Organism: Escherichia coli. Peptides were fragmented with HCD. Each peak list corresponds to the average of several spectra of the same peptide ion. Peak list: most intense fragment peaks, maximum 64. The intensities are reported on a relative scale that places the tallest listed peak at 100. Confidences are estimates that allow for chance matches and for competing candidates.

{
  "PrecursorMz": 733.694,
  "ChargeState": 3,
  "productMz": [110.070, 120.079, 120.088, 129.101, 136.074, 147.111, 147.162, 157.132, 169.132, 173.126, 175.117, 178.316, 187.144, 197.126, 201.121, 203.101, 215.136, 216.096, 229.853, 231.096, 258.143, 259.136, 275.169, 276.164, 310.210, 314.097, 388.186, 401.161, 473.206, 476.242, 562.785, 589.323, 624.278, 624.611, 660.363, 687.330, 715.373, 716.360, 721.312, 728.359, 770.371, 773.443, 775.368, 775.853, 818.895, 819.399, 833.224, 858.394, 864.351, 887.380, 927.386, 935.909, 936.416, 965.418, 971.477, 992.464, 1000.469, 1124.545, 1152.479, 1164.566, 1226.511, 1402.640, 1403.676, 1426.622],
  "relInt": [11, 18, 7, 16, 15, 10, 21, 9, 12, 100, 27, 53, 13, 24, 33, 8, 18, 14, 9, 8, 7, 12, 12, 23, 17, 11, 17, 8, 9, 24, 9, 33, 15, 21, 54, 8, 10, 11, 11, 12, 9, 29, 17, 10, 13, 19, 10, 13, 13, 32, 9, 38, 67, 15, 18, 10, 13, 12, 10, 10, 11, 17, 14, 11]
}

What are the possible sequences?
TVTNFPHGNDDIDIALAETR
Confidence: confident

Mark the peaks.
110.070 is imm. H, 120.079 is imm. F, 173.126 is a2, 175.117 is y1, 201.121 is b2, 203.101 is y3++, 259.136 is y2-NH3, 276.164 is y2, 388.186 is y3-NH3, 476.242 is y4, 589.323 is y5, 660.363 is y6, 773.443 is y7, 818.895 is y15++, 819.399 is y15++ isotope, 1402.640 is y13, 1426.622 is b13

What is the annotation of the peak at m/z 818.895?
m/z: 818.895 | Ion: y15++ | Description: the last 15 residues (PHGNDDIDIALAETR), charge 2+

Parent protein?
Deoxyribose-phosphate aldolase (deoC, P0A6L0), residues 72 to 91.

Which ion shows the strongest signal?
m/z 173.126 represents a2, namely the first 2 residues (TV), charge 1+, minus CO.